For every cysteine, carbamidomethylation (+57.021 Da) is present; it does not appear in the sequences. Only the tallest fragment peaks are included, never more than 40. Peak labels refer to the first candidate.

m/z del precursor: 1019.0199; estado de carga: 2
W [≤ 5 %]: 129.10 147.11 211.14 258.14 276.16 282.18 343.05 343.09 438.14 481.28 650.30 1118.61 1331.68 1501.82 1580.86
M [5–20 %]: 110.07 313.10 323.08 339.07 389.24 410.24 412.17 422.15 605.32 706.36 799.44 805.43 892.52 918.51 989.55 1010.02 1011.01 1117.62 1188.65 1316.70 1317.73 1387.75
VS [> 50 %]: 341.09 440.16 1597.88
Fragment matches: 110.07 (imm H), 129.10 (y1-H2O), 147.11 (y1), 211.14 (internal PL), 258.14 (y2-H2O), 276.16 (y2), 282.18 (internal PLA), 389.24 (y3), 410.24 (internal PLAQ), 481.28 (internal PLAQA), 605.32 (y5), 650.30 (b5), 706.36 (y6), 799.44 (y15++), 805.43 (y7), 918.51 (y8), 989.55 (y9), 1010.02 (precursor-H2O++), 1117.62 (y10), 1188.65 (y11), 1316.70 (y12), 1331.68 (b12), 1387.75 (y13), 1580.86 (y15-NH3), 1597.88 (y15)
Sequence: (carb)-CHVPLAQAQALVTSELEK [probable, 90%]
Formula: C87H145N25O29S
Calculated mass: 2036.0361 Da
Share of listed intensity explained: 49%
From protein: Protein FAM136A (FAM136A, Q96C01)
Measured neutral mass: 2036.025 Da

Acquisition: Source organism: Homo sapiens. Protease for the digest: trypsin. Tandem mass spectra were obtained by HCD.